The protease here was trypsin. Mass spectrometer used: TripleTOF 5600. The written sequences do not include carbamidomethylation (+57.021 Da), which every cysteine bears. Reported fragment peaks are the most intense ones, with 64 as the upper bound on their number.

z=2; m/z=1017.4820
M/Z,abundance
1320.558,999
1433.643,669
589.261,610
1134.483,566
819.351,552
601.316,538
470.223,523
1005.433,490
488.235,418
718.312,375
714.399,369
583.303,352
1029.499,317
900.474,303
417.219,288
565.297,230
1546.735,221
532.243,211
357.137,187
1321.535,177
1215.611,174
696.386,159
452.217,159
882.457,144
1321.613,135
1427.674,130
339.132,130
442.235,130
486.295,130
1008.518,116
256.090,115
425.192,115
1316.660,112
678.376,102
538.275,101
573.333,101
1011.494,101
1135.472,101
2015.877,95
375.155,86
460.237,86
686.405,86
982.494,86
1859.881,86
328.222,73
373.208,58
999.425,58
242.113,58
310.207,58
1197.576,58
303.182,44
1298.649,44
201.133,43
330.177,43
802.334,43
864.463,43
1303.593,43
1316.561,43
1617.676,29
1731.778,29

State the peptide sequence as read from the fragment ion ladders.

The 2+ precursor ion, m/z 1017.4820, has neutral mass 2032.949 Da.

y ladder from the C-terminus, baseline water + proton = 19.018:
y2 303.182: +284.164 = a gap that could be Q + R
y3 417.219: +114.037 = N
y4 532.243: +115.024 = D
y5 589.261: +57.018 = G
y6 718.312: +129.051 = E
y7 819.351: +101.039 = T
y8 1005.433: +186.082 = W
y9 1134.483: +129.050 = E
y10 1320.558: +186.075 = W
y11 1433.643: +113.085 = L/I
y12 1546.735: +113.092 = L/I
Beyond the last y ion, up to the whole peptide (MH+): 487.22 = an unresolved gap

b series, read from the N-terminus, beginning at a proton (1.007):
b? 375.155: +374.148 = an unresolved gap
b? 488.235: +113.080 = L/I
b? 601.316: +113.081 = L/I
b? 714.399: +113.083 = L/I
b? 900.474: +186.075 = W
b? 1215.611: +315.137 = a gap that could be E + W
b? 1316.660: +101.049 = T
b? 1731.778: +415.118 = an unresolved gap
From: last b ion; to: whole peptide (MH+ - H2O); difference: 284.17 = a gap that could be Q + R

Sequence with mass gaps: [gap 374.148]LLLWEWTEGDN[gap 284.164]. L stands for leucine or isoleucine, which have the same mass.

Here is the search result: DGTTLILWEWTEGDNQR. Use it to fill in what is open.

374.148: DGTT, 374.144 by calculation
284.164: QR, 284.160 by calculation
Total: 2032.949 Da calculated, 2032.949 Da from the precursor.

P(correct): 99%
Peak labels: 303.182 [y2 +QR] | 417.219 [y3 +N] | 532.243 [y4 +D] | 589.261 [y5 +G] | 718.312 [y6 +E] | 819.351 [y7 +T] | 1005.433 [y8 +W] | 1134.483 [y9 +E] | 1320.558 [y10 +W] | 1433.643 [y11 +L] | 1546.735 [y12 +I] | 375.155 [b4] | 488.235 [b5 +L] | 601.316 [b6 +I] | 714.399 [b7 +L] | 900.474 [b8 +W] | 1215.611 [b10 +EW] | 1316.660 [b11 +T] | 1731.778 [b15] | 1859.881 [b16 +Q] | 802.334 [y7-NH3] | 256.090 [b3-H2O] | 357.137 [b4-H2O] | 470.223 [b5-H2O] | 583.303 [b6-H2O] | 696.386 [b7-H2O] | 882.457 [b8-H2O] | 1197.576 [b10-H2O] | 1298.649 [b11-H2O] | 1427.674 [b12-H2O] | 460.237 [a5] | 686.405 [a7] | 328.222 [internal TLI] | 373.208 [internal GTTL]